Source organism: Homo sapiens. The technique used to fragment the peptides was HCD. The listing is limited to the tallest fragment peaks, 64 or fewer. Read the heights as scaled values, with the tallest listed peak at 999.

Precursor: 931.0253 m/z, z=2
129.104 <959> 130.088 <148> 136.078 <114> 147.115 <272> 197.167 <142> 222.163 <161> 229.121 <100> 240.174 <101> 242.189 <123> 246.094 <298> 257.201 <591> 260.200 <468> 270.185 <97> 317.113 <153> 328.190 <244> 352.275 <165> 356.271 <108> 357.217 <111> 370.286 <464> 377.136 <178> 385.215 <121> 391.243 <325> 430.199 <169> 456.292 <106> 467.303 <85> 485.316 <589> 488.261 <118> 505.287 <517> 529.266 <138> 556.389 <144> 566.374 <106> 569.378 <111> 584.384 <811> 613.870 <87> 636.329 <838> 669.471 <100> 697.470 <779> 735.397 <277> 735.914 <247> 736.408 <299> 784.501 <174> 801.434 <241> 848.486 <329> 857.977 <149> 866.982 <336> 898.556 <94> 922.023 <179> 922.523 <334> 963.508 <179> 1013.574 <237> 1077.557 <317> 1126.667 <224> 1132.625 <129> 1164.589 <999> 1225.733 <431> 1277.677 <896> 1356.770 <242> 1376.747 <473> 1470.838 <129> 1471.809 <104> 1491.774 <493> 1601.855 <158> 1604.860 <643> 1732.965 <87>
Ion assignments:
147.115 → y1 +K
260.200 → y2 +L
391.243 → y3 +M
505.287 → y4 +N
636.329 → y5 +M
735.397 → y6 +V
848.486 → y7 +L
963.508 → y8 +D
1077.557 → y9 +N
1164.589 → y10 +S
1277.677 → y11 +L
1376.747 → y12 +V
1491.774 → y13 +D
1604.860 → y14 +L
1732.965 → y15 +K
866.982 → y15(2+)
257.201 → b2 +KK
370.286 → b3 +L
485.316 → b4 +D
584.384 → b5 +V
697.470 → b6 +L
784.501 → b7 +S
898.556 → b8 +N
1013.574 → b9 +D
1126.667 → b10 +L
1225.733 → b11 +V
1356.770 → b12 +M
735.914 → b13(2+) +N
1601.855 → b14 +M
801.434 → b14(2+)
857.977 → b15(2+) +L
129.104 → y1-H2O
130.088 → y1-NH3
242.189 → y2-H2O
488.261 → y4-NH3
240.174 → b2-NH3
352.275 → b3-H2O
467.303 → b4-H2O
566.374 → b5-H2O
556.389 → a5
669.471 → a6
922.023 → precursor-H2O(2+)
922.523 → precursor-NH3(2+)
229.121 → internal LD
246.094 → internal MN
317.113 → internal SND
328.190 → internal LDV
357.217 → internal KLD
377.136 → internal MNM
430.199 → internal LSND
Top hit: KKLDVLSNDLVMNMLK (99%)
PTMs: none; Explained intensity: 90%; From protein: Fructose-1,6-bisphosphatase 1 (FBP1, P09467); Location: 72-87; Precursor neutral mass: 1860.036 Da